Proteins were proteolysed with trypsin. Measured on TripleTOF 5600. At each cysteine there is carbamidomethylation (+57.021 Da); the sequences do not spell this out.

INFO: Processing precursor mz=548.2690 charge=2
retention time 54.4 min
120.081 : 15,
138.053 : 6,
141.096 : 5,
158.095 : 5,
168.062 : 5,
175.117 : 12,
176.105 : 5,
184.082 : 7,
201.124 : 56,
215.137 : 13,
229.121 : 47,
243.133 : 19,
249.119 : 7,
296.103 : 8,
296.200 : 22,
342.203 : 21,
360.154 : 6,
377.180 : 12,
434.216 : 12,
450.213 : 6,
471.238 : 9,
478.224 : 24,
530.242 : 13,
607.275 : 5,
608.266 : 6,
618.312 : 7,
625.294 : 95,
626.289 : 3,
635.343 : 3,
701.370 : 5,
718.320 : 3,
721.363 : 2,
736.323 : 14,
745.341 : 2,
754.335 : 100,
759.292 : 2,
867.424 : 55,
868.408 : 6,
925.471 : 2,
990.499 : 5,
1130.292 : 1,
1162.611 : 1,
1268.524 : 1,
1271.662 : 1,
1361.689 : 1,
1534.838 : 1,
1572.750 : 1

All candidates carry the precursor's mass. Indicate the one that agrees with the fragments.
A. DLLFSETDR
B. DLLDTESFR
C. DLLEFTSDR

C (DLLEFTSDR). The number of matched b and y ions is 7 for A, 6 for B and 11 for C.

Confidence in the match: high, 99%
Matched peaks:
175.12,y1
377.18,y3
478.22,y4
625.29,y5
754.34,y6
867.42,y7
434.22,y7++
229.12,b2
342.20,b3
471.24,b4
618.31,b5
158.10,y1-NH3
360.15,y3-NH3
607.28,y5-H2O
608.27,y5-NH3
736.32,y6-H2O
201.12,a2
215.14,int(LE-CO)
243.13,int(LE)
120.08,imm F